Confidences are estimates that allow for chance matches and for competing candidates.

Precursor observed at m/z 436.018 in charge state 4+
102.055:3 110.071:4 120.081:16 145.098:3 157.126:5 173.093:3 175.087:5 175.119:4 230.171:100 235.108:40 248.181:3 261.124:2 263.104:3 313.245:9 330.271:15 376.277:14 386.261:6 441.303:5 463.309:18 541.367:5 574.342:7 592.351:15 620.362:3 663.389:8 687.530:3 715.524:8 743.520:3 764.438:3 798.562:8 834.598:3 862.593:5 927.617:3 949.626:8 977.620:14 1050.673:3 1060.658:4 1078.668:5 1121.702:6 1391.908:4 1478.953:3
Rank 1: DFK[TMT6plex]K[TMT6plex]TAESK[TMT6plex]
Estimated confidence: 99%
Molecular formula: C70[13C]12H136N15[15N]3O22 | Calculated monoisotopic mass: 1740.0390 Da | Share of listed intensity explained: 78% | Bond coverage: 7 of 8 | Protein: Pericentriolar material 1 protein (PCM1, Q15154) | Protein's organism: Homo sapiens | Order not shown by the fragments: D1-F2
Fragment ions: 376.277 [y1], 463.309 [y2], 592.351 [y3], 663.389 [y4], 764.438 [y5], 1121.702 [y6], 1478.953 [y7], 263.104 [b2], 620.362 [b3], 977.620 [b4], 1078.668 [b5], 574.342 [y3-H2O], 1060.658 [b5-H2O], 235.108 [a2], 949.626 [a4], 1050.673 [a5], 145.098 [int. TA-CO], 173.093 [int. TA], 687.530 [int. K[TMT6plex]K[TMT6plex]-CO], 715.524 [int. K[TMT6plex]K[TMT6plex]], 862.593 [int. FK[TMT6plex]K[TMT6plex]], 102.055 [immonium E], 120.081 [immonium F], 230.171 [cleaved tag]

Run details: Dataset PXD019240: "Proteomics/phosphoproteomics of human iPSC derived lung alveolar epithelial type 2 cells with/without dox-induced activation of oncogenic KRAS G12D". The sample derives from Homo sapiens. The sample: strain: iPSC line with NKX2-1 GFP and SFTPC tdTomato reporters; material: iPSC-derived alveolar epithelial type 2 cells; genotype: doxycycline-inducible KRAS G12D in AAVS1; extract: whole proteome; tmt mix: doxycycline vs vehicle. Protease for the digest: trypsin. Instrument | Q Exactive HF-X. Note that fragments of known charge are reported as if singly charged.